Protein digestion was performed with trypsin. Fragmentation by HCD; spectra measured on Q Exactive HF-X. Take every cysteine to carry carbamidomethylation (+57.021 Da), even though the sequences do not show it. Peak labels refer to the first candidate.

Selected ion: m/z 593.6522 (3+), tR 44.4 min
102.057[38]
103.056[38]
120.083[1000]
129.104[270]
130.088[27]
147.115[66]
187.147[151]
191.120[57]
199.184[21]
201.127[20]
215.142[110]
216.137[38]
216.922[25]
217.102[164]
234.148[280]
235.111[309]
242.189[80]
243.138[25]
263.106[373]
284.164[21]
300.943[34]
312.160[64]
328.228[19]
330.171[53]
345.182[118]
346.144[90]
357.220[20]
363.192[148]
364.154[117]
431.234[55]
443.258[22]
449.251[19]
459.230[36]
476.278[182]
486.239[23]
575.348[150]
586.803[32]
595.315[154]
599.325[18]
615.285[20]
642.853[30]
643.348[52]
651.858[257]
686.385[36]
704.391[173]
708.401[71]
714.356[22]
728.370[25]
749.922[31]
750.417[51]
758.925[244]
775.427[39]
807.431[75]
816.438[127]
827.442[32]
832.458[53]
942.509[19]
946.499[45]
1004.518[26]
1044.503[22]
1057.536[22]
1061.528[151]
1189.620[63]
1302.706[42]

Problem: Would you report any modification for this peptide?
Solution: No, none to report.

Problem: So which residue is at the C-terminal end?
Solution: Lysine (K)

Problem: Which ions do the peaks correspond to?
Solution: y1 (147.115), y2 (234.148), y3 (363.192), y4 (476.278), y5 (575.348), y6 (704.391), y7 (775.427), y8 (832.458), y9 (946.499), y10 (1061.528), y11 (1189.620), y11²⁺ (595.315), y12 (1302.706), y12²⁺ (651.858), y13²⁺ (708.401), y14²⁺ (758.925), y15²⁺ (816.438), b2 (263.106), b3 (364.154), b9 (1004.518), y1-H2O (129.104), y1-NH3 (130.088), y2-H2O (216.137), y3-H2O (345.182), y6-H2O (686.385), y10-NH3 (1044.503), y11-NH3²⁺ (586.803), y12-H2O²⁺ (642.853), y12-NH3²⁺ (643.348), y14-H2O²⁺ (749.922), y14-NH3²⁺ (750.417), y15-H2O²⁺ (807.431), b3-H2O (346.144), b4-H2O (459.230), b10-H2O (1057.536), a2 (235.111), internal-TI-CO (187.147), internal-TI (215.142), internal-LK (242.189), internal-IE (243.138), internal-DTI-H2O (312.160), internal-TIL (328.228), internal-DTI (330.171), internal-LKD (357.220), internal-DTIL (443.258), imm E (102.057), imm F (120.083)

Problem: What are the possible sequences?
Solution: FDTILKDNGAEVIESK, high, 99%

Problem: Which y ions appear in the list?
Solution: y1, y2, y3, y4, y5, y6, y7, y8, y9, y10, y11, y12, y13, y14 and y15.

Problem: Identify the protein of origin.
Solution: Small ribosomal subunit protein bS6 (rpsF, A0A2R8A4M3, Carnobacterium divergens), residues 29 to 44.

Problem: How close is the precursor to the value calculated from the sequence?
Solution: The calculated value is m/z 593.6439, and the resulting error is +14.0 ppm.

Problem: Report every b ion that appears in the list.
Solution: b2, b3 and b9.